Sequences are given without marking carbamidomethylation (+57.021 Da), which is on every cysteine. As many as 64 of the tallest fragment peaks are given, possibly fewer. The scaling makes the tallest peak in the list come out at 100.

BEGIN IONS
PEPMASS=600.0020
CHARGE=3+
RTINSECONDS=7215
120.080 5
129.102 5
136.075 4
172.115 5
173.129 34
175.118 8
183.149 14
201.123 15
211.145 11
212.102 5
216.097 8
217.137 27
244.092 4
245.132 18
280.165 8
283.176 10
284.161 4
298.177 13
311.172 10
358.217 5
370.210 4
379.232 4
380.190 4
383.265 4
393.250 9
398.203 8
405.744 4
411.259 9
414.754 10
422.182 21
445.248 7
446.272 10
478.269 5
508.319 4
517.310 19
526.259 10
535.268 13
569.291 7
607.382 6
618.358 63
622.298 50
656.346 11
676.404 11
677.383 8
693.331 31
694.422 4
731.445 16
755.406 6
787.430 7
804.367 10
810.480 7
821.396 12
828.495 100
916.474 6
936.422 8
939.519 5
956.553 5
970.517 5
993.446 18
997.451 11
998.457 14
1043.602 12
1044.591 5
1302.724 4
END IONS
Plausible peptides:
- MLLSPGGVSQPLTASLAR - 0.99
Chemical formula: C78H136N22O24S; Share of listed intensity explained: 61%; Protein: Coiled-coil domain-containing protein 137 (CCDC137, Q6PK04); Residues: 230-247; Protein's organism: Homo sapiens; Neutral mass: 1796.984 Da; Residues whose order the peaks leave open: M1-L2, P5-G7, S15-A17
Fragment annotation: 828.50 [y8]; 618.36 [y6]; 173.13 [int(LS-CO)]; 217.14 [a2]; 517.31 [y5]; 245.13 [b2]; 731.45 [y7]; 201.12 [int(LS)]; 183.15 [int(PL-CO)]; 298.18 [int(LSP)]; 1043.60 [y10]; 211.15 [int(PL)]; 656.35 [b7]; 526.26 [int(PGGVSQ)]; 414.75 [y8^2]; 446.27 [y4]; 311.17 [int(PGGV)]; 411.26 [int(LLSP)]; 677.38 [y14^2]; 280.17 [int(LSP-H2O)]; 216.10 [int(SQ)]; 175.12 [y1]; 398.20 [int(PGGVS)]; 445.25 [b4]; 810.48 [y8-H2O]; 755.41 [b8]; 970.52 [b10]; 956.55 [y9]; 212.10 [int(PGG)]; 939.52 [y9-NH3]; 358.22 [b3]; 405.74 [y8-H2O^2]

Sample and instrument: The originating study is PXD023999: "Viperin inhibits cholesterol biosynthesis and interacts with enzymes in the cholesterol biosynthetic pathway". The sample was sourced from Homo sapiens. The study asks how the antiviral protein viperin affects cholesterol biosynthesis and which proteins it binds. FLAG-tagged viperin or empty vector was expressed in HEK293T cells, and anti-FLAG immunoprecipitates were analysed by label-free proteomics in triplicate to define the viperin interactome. Protease for the digest: trypsin. The instrument in this experiment was Orbitrap Fusion; ions were fragmented by HCD.